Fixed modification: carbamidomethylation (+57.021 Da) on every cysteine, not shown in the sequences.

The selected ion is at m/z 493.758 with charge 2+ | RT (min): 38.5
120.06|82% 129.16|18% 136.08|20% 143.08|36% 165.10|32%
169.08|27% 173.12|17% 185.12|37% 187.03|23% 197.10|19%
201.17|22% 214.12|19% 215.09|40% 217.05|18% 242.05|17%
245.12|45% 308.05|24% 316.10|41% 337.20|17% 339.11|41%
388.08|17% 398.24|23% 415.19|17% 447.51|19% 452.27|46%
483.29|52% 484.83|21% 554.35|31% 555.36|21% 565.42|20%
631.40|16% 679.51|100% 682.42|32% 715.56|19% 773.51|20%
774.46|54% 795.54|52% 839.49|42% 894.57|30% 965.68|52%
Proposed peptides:
1. FCNLIGPR[Label:13C(6)15N(4)] (confidence 0.99)
Mods: a heavy SILAC label on R8 | Chemical formula: C37[13C]6H69N9[15N]4O11S | Calculated monoisotopic mass: 985.5043 Da | Intensity explained: 27% | Cleavages seen: 6 of 7 | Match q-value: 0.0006 | From protein: Probable ATP-dependent RNA helicase DHX40 (DHX40, Q8IX18) | Position in protein: 241-248 | Species: Homo sapiens | Neutral mass: 985.501 Da
Annotated peaks: 185.12 is y1 | 308.05 is b2 | 339.11 is y3 | 452.27 is y4 | 484.83 is p-H2O++ | 565.42 is y5 | 631.40 is b5-NH3 | 679.51 is y6 | 839.49 is y7

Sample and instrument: The sample was obtained from Homo sapiens. Sample details: strain: HEK293 Flp-In T-REx; material: whole cell lysate; medium: SILAC DMEM high glucose with 10% dialyzed FBS; time: 72 h after siRNA transfection; silac mix: TRABD siRNA versus non-targeting siRNA. The proteins had been digested by trypsin. Fragment spectra were generated by HCD and measured on Orbitrap Ascend. Fragment masses are of low resolution, good to about 0.5 m/z.